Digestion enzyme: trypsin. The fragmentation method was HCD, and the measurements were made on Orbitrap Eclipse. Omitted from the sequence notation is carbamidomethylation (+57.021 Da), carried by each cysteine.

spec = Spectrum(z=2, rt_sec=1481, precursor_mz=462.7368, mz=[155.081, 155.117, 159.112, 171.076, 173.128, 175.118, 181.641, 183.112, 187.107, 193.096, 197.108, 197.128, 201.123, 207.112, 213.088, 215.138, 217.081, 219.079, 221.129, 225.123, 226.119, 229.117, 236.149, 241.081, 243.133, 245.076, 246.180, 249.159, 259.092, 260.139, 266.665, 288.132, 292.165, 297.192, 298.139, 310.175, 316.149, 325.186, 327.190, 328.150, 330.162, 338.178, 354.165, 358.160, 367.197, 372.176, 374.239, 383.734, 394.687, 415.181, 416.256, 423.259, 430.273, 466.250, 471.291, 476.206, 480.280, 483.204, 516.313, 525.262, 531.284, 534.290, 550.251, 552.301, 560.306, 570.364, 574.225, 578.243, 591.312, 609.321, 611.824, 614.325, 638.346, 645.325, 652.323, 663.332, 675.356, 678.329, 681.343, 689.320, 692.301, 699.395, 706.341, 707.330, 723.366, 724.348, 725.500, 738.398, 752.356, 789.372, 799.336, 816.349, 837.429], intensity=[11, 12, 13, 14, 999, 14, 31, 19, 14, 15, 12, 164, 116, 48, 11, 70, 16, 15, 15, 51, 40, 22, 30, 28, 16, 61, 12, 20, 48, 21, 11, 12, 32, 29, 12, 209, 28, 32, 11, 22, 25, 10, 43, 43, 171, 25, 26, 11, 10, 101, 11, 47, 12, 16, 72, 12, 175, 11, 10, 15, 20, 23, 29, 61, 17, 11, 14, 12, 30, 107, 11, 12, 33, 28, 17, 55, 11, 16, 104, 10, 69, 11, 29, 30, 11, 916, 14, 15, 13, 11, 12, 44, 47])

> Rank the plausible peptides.
SLDELGYK (confidence 99%)

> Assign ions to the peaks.
ion	m/z
a2	173.128
b2-H2O	183.112
b2	201.123
int. EL-CO	215.138
int. DE-CO	217.081
int. EL-H2O	225.123
int. LD	229.117
int. EL	243.133
int. DE	245.076
y2-H2O	292.165
b3-H2O	298.139
y2	310.175
b3	316.149
y6-NH3^2	354.165
int. LDE	358.160
y3	367.197
int. DELG	415.181
y4	480.280
y5-H2O	591.312
y5	609.321
y6-H2O	706.341
y6	724.348
y7	837.429

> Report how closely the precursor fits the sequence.
The calculated m/z is 462.7373, so the error is -1.0 ppm.